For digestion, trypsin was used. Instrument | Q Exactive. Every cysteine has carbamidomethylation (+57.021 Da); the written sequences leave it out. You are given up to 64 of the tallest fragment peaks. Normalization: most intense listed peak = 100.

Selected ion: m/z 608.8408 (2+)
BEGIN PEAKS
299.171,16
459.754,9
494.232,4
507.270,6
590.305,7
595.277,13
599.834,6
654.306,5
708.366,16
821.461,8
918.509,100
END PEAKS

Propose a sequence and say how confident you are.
{"QGIPLITGRFD": "99%"}

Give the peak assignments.
* 299.171 = b3
* 459.754 = y8^2
* 494.232 = y4
* 595.277 = y5
* 599.834 = prec-H2O^2
* 708.366 = y6
* 821.461 = y7
* 918.509 = y8